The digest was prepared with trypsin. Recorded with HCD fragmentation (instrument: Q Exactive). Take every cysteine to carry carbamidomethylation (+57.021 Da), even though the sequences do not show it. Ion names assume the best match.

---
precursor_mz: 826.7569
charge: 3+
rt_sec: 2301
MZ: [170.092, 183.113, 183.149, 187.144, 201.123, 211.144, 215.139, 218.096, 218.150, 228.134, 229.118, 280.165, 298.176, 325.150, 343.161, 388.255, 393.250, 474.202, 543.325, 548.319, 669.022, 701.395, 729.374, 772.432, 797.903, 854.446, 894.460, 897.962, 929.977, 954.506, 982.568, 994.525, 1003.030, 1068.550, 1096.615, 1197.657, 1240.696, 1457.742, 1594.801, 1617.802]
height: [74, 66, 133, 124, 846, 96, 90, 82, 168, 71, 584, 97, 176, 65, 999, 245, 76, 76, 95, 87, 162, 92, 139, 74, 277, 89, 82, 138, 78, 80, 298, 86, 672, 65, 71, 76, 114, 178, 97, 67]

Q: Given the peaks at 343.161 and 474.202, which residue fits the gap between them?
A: Between the peaks lies a gap of 131.041, matching methionine (M), for which the residue mass is 131.040.

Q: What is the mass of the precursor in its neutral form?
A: Taking the proton mass 1.00728 off the m/z and then multiplying by 3 gives 2477.249 Da.

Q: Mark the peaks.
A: 343.161 b3, 201.123 a2, 1003.030 y18++, 229.118 b2, 797.903 y14++, 388.255 y4, 1457.742 y13, 298.176 internal PLS, 218.150 y2, 729.374 y13++, 897.962 y16++, 183.149 internal PL-CO, 1240.696 y11, 1594.801 y14, 280.165 internal PLS-H2O, 211.144 internal PL, 854.446 y15++, 548.319 internal PLSIH, 994.525 y18-NH3++, 954.506 y17++, 474.202 b4, 228.134 internal LN, 325.150 b3-H2O, 1068.550 y19++

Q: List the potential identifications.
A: DLNMPLSIHGCPIIREEDGLAK (99%)

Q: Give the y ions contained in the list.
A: y2, y4, y11, y13, y14, y15, y16, y17, y18 and y19.

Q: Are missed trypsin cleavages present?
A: No cut occurred after R15, so the count is 1.

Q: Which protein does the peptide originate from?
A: Pantothenate synthetase (panC, C7GCJ0), residues 163 to 184.